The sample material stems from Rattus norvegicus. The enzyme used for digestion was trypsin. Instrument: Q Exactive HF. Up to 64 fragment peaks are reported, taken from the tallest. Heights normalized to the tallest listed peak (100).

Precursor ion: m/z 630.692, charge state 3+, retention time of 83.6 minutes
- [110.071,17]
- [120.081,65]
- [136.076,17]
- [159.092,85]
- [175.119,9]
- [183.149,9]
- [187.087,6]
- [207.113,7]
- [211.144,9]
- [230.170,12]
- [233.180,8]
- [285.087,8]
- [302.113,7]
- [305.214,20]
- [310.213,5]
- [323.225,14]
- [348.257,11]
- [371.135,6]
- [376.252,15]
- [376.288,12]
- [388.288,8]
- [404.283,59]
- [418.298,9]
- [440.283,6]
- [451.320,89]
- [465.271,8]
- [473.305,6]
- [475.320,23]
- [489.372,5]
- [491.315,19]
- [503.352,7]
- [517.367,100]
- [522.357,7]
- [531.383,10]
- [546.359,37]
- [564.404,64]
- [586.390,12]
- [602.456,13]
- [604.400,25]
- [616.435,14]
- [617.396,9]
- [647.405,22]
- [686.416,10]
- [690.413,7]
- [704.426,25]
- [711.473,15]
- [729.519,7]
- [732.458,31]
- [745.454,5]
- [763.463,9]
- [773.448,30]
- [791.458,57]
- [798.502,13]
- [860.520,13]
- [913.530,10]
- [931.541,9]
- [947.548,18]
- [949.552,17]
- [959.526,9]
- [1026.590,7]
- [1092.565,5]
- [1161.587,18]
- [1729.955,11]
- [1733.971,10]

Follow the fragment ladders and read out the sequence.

Precursor at m/z 630.692 and 3+, hence neutral mass 1889.054 Da.

Start at 19.018 (water plus a proton) and follow the y series from the C-terminus:
y1 451.320: +432.302 = K(+304.21)
y2 564.404: +113.084 = L/I
y3 711.473: +147.069 = F
y4 798.502: +87.029 = S
y5 913.530: +115.028 = D
What remains between the final y ion and the whole peptide (MH+)? 976.53 = unidentified residues

b ladder as read from the N-terminus, with a proton (1.007) as the base:
b1 376.252: +375.245 = A with the terminal +304.21
b2 475.320: +99.068 = V
b3 546.359: +71.039 = A
b4 647.405: +101.046 = T
b5 704.426: +57.021 = G
b6 791.458: +87.032 = S
b8 1092.565: +301.107 = possibly D + W

b 791.458 plus y 913.530 differs from the neutral mass plus two protons by 186.08 = W

The sequence assigned to this spectrum is (+304.21)-AVATGSWDSFLK(+304.21), and its computed mass is 1889.054 Da. The masses do not tell L from I, so that choice is not read from the ladders.

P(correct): 99%
Peak labels: y1 451.320; y2 564.404; y3 711.473; y4 798.502; y5 913.530; b1 376.252; b2 475.320; b3 546.359; b4 647.405; b5 704.426; b6 791.458; b8 1092.565; b5-H2O 686.416; b6-H2O 773.448; b7-H2O 959.526; b9-H2O 1161.587; a1 348.257; a6 763.463; int. WD 302.113; immonium F 120.081; immonium W 159.092; whole tag 305.214